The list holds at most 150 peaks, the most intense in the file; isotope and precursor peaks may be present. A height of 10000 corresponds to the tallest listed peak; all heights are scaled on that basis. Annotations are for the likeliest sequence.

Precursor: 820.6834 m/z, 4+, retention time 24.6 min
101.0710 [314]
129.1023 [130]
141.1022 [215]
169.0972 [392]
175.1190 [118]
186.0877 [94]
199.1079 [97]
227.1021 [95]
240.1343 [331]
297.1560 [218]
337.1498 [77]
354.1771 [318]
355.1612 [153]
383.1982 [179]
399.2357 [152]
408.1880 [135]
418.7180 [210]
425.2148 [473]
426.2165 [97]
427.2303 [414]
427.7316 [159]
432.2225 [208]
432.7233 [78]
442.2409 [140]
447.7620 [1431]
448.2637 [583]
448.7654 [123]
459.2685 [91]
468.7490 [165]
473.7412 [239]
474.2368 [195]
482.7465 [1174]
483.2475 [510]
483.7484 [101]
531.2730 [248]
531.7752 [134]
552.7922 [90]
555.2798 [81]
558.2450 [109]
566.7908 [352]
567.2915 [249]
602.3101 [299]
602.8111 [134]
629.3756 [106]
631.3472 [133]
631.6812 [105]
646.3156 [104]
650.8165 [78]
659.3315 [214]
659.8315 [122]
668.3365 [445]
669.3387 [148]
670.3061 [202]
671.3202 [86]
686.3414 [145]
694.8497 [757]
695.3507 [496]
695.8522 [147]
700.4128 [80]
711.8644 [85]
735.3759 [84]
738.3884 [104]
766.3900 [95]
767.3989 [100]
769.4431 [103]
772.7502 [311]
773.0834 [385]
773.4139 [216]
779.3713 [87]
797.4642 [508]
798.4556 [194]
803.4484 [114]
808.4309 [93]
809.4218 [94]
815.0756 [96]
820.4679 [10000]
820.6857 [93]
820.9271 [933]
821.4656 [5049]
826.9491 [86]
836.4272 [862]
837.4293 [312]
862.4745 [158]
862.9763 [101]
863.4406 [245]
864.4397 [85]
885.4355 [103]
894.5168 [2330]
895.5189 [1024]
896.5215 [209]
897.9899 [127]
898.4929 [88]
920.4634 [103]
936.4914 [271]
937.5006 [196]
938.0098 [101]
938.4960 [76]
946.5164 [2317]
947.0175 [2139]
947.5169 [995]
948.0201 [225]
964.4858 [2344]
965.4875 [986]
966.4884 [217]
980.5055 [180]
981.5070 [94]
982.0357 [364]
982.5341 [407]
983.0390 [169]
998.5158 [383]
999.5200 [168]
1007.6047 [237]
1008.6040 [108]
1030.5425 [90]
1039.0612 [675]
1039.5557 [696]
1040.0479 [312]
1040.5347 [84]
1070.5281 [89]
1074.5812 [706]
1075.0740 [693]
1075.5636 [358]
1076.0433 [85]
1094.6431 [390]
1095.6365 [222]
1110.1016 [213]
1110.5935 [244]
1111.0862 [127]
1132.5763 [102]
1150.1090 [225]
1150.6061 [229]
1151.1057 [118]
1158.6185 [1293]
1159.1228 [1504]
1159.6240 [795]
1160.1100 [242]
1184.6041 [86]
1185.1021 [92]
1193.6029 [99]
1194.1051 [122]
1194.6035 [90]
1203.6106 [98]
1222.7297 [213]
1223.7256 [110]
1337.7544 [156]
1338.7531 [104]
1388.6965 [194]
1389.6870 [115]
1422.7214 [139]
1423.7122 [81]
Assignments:
y1 +R 175.1190
y4 +NGI 459.2685
y6 +AV 629.3756
y7 +A 700.4128
y8 +P 797.4642
y8(2+) 399.2357
y9 +P 894.5168
y9(2+) 447.7620
y10 +L 1007.6047
y11 +S 1094.6431
y12 +K 1222.7297
y13 +D 1337.7544
y15(2+) +TV 769.4431
y16(2+) +D 826.9491
y17(2+) +A 862.4745
y18(2+) +A 897.9899
y19(2+) +P 946.5164
y19(3+) 631.3472
y20(2+) +A 982.0357
y21(2+) +N 1039.0612
y22(2+) +A 1074.5812
y23(2+) +A 1110.1016
y24(2+) +P 1158.6185
y24(3+) 772.7502
b2 +TP 199.1079
b4 +SR 442.2409
b6 +PE 668.3365
b7(2+) +P 383.1982
b8 +A 836.4272
b8(2+) 418.7180
b9 +Q 964.4858
b9(2+) 482.7465
b10(2+) +P 531.2730
b11 +A 1132.5763
b11(2+) 566.7908
b12 +A 1203.6106
b12(2+) 602.3101
b13(2+) +N 659.3315
b14 +A 1388.6965
b14(2+) 694.8497
b24(2+) 1193.6029
y21-NH3(2+) 1030.5425
y24-NH3(2+) 1150.1090
b4-NH3 425.2148
b9-H2O(2+) 473.7412
b9-NH3(2+) 474.2368
b13-NH3(2+) 650.8165
b14-NH3(2+) 686.3414
b24-H2O(2+) 1184.6041
a8 808.4309
a9 936.4914
p(4+) 820.6857
int(PA-CO) 141.1022
int(PA) 169.0972
int(AN) 186.0877
int(PE) 227.1021
int(PAA) 240.1343
int(PAQ) 297.1560
int(PAAN) 354.1771
int(PAAD) 355.1612
int(PAADTV) 555.2798
int(PSRPE) 567.2915
imm Q 101.0710
b4-NH3+i 426.2165
y9(2+)+i 448.2637
y9(2+)+2i 448.7654
b9(2+)+i 483.2475
b9(2+)+2i 483.7484
b10(2+)+i 531.7752
b12(2+)+i 602.8111
y19(3+)+i 631.6812
b13(2+)+i 659.8315
b6+i 669.3387
b14(2+)+i 695.3507
b14(2+)+2i 695.8522
y24(3+)+i 773.0834
y24(3+)+2i 773.4139
b8+i 837.4293
y17(2+)+i 862.9763
y9+i 895.5189
y9+2i 896.5215
y18(2+)+i 898.4929
a9+i 937.5006
a9+2i 938.4960
y19(2+)+i 947.0175
y19(2+)+2i 947.5169
y19(2+)+3i 948.0201
b9+i 965.4875
b9+2i 966.4884
y20(2+)+i 982.5341
y20(2+)+2i 983.0390
y10+i 1008.6040
y21(2+)+i 1039.5557
y22(2+)+i 1075.0740
y23(2+)+i 1110.5935
y23(2+)+2i 1111.0862
y24-NH3(2+)+i 1150.6061
y24-NH3(2+)+2i 1151.1057
y24(2+)+i 1159.1228
y24(2+)+2i 1159.6240
b24-H2O(2+)+i 1185.1021
b24(2+)+i 1194.1051
b24(2+)+2i 1194.6035
y12+i 1223.7256
y13+i 1338.7531
Match: TPSRPEPAQPAANAPAADTVDKSLPPAAVNGIR
Match probability: 0.99
Chemical formula: C141H231N43O47
Precursor error: +1.1 ppm
Intensity explained: 64%
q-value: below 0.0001
Precursor neutral mass: 3278.704 Da
Order not fixed by the main ion series: T1-P2, S3-R4, P5-E6, T19-V20, A28-V29, N30-I32

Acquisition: The sample originates from Akkermansia muciniphila ATCC BAA-835. Sample details: strain: MucT (ATCC BAA-835); material: cells; medium: basal medium; treatment: vehicle control; time: 12 h. The protease here was trypsin. Instrument: Orbitrap Exploris 480 (fragmentation by HCD).